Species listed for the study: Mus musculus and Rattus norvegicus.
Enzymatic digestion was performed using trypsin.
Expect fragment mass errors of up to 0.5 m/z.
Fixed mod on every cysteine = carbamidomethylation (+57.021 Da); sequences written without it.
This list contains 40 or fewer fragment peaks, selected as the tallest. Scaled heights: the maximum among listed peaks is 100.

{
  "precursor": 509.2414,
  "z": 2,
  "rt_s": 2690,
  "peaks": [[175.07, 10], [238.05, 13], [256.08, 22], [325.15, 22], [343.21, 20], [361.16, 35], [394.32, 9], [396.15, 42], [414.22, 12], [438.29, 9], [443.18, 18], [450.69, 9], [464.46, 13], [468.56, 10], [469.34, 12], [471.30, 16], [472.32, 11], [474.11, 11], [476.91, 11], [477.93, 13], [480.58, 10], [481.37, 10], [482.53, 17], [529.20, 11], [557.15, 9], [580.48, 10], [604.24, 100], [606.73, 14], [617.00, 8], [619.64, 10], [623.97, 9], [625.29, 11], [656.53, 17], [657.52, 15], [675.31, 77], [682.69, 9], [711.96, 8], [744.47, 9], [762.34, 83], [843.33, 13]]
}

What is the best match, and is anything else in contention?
{"[+27.9949]-NLSADQWR": "probable, 90%"}

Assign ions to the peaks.
y1 (175.07), y2 (361.16), y4 (604.24), y5 (675.31), y6 (762.34), y7^2+ (438.29), b2 (256.08), b4 (414.22), b5 (529.20), b7 (843.33), y3-18 (471.30), b2-18 (238.05), b3-18 (325.15), b4-18 (396.15), b3 or y2-18 (343.21)

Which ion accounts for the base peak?
The peak at m/z 604.24 is y4: the last 4 residues (DQWR), charge 1+.